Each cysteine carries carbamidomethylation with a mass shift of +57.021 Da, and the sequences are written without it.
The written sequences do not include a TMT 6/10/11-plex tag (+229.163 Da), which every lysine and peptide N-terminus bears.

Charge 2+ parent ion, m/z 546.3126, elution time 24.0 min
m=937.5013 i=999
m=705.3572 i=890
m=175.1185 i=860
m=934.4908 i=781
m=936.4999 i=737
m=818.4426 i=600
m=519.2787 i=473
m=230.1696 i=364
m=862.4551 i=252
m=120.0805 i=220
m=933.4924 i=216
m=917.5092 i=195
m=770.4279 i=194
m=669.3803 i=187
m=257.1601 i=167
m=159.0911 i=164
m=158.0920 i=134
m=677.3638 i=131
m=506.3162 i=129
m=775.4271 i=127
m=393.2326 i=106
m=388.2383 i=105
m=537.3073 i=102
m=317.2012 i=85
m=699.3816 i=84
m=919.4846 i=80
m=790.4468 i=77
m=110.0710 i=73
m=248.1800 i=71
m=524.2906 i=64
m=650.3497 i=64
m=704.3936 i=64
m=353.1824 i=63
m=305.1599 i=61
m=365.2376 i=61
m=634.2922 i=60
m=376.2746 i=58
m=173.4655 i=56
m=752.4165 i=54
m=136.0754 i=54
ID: SAMWIVR
Confidence: very strong
Molecular formula: C47[13C]4H83N12[15N]O11S
Mass error: -4.9 ppm
Matched intensity: 49%
Taxon: Chaetomium thermophilum
Precursor neutral mass: 1090.611 Da
Residues the ladder does not order: none
Peak labels:
y1-NH3: 158.0920
imm. W: 159.0911
y1: 175.1185
cleaved tag: 230.1696
y2-NH3: 257.1601
b1: 317.2012
b2: 388.2383
b3: 519.2787
precursor-H2O++: 537.3073
a4: 677.3638
y5: 704.3936
b4: 705.3572
y6: 775.4271
a5: 790.4468
b5: 818.4426
b6: 917.5092

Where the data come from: Biological source: Thermochaetoides thermophila. Peptides were produced with trypsin as the protease. The spectra come from Q Exactive Plus, and fragmentation was by HCD.